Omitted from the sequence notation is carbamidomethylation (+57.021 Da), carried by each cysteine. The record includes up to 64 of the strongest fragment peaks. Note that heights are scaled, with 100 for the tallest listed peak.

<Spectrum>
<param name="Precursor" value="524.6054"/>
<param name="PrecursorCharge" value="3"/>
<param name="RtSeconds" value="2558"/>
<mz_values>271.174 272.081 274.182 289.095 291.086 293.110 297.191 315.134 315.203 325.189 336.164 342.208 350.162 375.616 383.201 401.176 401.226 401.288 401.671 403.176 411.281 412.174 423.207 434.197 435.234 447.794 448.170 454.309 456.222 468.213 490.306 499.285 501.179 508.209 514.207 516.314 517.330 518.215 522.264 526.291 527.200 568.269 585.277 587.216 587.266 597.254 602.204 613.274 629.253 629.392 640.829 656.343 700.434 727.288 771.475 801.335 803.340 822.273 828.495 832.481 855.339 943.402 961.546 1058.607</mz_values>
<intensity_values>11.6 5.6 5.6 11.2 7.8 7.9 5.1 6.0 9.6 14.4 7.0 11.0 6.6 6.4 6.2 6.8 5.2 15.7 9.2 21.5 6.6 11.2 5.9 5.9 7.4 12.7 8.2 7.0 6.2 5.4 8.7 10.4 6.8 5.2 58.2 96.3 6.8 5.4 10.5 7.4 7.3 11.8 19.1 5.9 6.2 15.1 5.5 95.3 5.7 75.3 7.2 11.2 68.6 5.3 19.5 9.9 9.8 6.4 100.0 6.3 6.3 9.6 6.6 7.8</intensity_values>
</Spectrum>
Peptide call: CQPQVMGAALDILR (confident)
Mods: only the fixed ones
Formula: C66H114N20O20S2
Precursor error: -1.0 ppm
Explained intensity: 66%
Bonds covered: 9 of 13
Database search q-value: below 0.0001
Organism: Caulobacter vibrioides
Observed mass: 1570.794 Da
Order not shown by the fragments: C1-Q2, P3-Q4, I12-R14
Identified fragments: [(401.288, "y3"), (516.314, "y4"), (629.392, "y5"), (315.203, "y5^2"), (700.434, "y6"), (771.475, "y7"), (828.495, "y8"), (1058.607, "y10"), (289.095, "b2"), (514.207, "b4"), (613.274, "b5"), (801.335, "b7"), (943.402, "b9"), (271.174, "y2-NH3"), (499.285, "y4-NH3"), (342.208, "y6-NH3^2"), (727.288, "b6-NH3"), (855.339, "b8-NH3"), (585.277, "a5"), (325.189, "PQV internal")]

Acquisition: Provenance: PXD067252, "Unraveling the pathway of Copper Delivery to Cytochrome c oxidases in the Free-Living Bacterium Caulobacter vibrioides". Sample from Caulobacter vibrioides NA1000. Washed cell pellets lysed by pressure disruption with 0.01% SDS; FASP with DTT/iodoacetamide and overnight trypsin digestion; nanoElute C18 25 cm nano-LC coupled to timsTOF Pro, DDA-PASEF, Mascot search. Sample conditions: strain: NA1000; material: whole cells. Proteolysis: trypsin. Instrument | timsTOF Pro.